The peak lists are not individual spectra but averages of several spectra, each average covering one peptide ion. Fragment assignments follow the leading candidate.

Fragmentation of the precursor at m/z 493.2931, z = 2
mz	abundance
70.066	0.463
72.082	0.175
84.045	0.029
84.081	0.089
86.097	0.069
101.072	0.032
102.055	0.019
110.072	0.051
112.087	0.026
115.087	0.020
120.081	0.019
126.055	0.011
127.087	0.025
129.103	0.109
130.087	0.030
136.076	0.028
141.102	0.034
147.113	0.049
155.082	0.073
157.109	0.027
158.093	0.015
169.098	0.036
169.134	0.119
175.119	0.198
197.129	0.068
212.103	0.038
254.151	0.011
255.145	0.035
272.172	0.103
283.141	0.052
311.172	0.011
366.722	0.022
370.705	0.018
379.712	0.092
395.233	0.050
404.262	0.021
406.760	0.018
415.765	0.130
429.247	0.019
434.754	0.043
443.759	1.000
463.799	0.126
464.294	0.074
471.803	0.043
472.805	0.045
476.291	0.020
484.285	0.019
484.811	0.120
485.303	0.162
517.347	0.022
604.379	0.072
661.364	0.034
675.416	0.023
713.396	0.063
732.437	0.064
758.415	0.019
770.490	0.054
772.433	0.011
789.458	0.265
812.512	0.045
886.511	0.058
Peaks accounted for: 147.113 -> y1, 404.262 -> y3, 517.347 -> y4, 604.379 -> y5, 675.416 -> y6, 732.437 -> y7, 366.722 -> y7(2+), 789.458 -> y8, 395.233 -> y8(2+), 886.511 -> y9, 443.759 -> y9(2+), 197.129 -> b2, 254.151 -> b3, 311.172 -> b4, 129.103 -> y1-18, 130.087 -> y1-17, 772.433 -> y8-17, 434.754 -> y9-18(2+), 169.134 -> a2, 484.285 -> precursor-18(2+), 127.087 -> int PG-28, 155.082 -> int PG, 212.103 -> int PGG, 283.141 -> int PGGA, 70.066 -> Imm-P, 72.082 -> Imm-V, 84.081 -> Imm-K-17, 86.097 -> Imm-L/I, 112.087 -> Imm-R-17
Best match: VPGGASLTRK (prob. 0.99)
Calculated monoisotopic mass: 984.5716 Da | Stretches of unproven order: T8-R9

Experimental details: Sample origin: Escherichia coli. Fragmentation type: HCD.